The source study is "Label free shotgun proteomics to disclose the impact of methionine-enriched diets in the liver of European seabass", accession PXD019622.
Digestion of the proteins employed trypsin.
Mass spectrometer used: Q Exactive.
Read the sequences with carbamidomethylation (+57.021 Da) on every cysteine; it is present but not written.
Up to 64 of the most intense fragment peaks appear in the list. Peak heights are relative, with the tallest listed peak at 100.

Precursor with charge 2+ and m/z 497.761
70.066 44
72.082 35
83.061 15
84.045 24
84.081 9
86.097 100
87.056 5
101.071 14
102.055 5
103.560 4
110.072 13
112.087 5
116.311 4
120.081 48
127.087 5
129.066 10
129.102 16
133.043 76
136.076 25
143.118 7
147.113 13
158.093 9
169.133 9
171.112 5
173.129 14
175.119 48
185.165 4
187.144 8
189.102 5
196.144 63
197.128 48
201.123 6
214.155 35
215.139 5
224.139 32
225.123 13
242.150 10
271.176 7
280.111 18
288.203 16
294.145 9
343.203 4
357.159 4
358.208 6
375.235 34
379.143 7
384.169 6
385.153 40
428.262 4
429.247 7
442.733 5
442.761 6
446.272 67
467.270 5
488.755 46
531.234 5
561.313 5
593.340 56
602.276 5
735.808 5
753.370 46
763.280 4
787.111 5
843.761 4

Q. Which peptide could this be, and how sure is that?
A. QLCFASIR
P(correct): 0.99

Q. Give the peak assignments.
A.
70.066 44 unassigned
72.082 35 unassigned
83.061 15 unassigned
84.045 24 imm. Q-NH3
84.081 9 unassigned
86.097 100 imm. L/I
87.056 5 unassigned
101.071 14 a1
102.055 5 unassigned
103.560 4 unassigned
110.072 13 unassigned
112.087 5 imm. R-NH3
116.311 4 unassigned
120.081 48 imm. F
127.087 5 unassigned
129.066 10 unassigned
129.102 16 unassigned
133.043 76 imm. C(cam)
136.076 25 unassigned
143.118 7 unassigned
147.113 13 unassigned
158.093 9 y1-NH3
169.133 9 unassigned
171.112 5 unassigned
173.129 14 int SI-CO
175.119 48 y1
185.165 4 unassigned
187.144 8 unassigned
189.102 5 unassigned
196.144 63 unassigned
197.128 48 unassigned
201.123 6 int SI
214.155 35 a2
215.139 5 unassigned
224.139 32 b2-H2O
225.123 13 b2-NH3
242.150 10 b2
271.176 7 y2-NH3
280.111 18 unassigned
288.203 16 y2
294.145 9 unassigned
343.203 4 unassigned
357.159 4 unassigned
358.208 6 y3-NH3
375.235 34 y3
379.143 7 int CFA
384.169 6 b3-H2O
385.153 40 b3-NH3
428.262 4 y4-H2O
429.247 7 y4-NH3
442.733 5 unassigned
442.761 6 unassigned
446.272 67 y4
467.270 5 unassigned
488.755 46 p-H2O^2
531.234 5 b4-H2O
561.313 5 unassigned
593.340 56 y5
602.276 5 b5-H2O
735.808 5 unassigned
753.370 46 y6
763.280 4 unassigned
787.111 5 unassigned
843.761 4 unassigned

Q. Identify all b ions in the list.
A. b2.

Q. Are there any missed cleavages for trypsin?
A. No.

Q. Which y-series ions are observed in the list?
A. y1, y2, y3, y4, y5 and y6.